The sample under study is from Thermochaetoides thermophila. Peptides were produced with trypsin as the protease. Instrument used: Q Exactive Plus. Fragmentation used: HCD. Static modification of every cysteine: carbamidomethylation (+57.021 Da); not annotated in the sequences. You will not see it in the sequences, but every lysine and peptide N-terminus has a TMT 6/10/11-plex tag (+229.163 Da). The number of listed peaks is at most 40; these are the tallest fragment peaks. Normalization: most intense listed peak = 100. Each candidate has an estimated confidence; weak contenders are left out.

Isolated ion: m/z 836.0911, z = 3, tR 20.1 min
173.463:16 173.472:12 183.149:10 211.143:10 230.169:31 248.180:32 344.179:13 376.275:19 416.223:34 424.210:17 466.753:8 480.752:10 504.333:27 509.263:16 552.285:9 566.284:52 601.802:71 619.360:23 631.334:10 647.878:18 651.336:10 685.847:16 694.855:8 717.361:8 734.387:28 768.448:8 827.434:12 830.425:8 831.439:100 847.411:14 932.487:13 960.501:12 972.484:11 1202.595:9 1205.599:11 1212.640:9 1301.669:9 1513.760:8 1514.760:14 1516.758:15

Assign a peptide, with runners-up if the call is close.
  TYHSEIGNAVSWTPN[Deamidated]DQK (99%)

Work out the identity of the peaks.
y5 = 831.439; b9++ = 601.802; b8++ = 566.284; y5++ = 416.223; cleaved tag = 230.169; y4 = 734.387; y2 = 504.333; y3 = 619.360; y1 = 376.275; b5++ = 424.210; b11-H2O++ = 685.847; b7++ = 509.263; b5 = 847.411; y6 = 932.487; b6 = 960.501; y8 = 1205.599; b10++ = 651.336; b3 = 631.334; b6++ = 480.752; b10 = 1301.669; b9 = 1202.595; y4-NH3 = 717.361; b11++ = 694.855; y13++ = 830.425

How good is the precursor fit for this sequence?
Computed m/z 836.0920, giving -1.1 ppm error.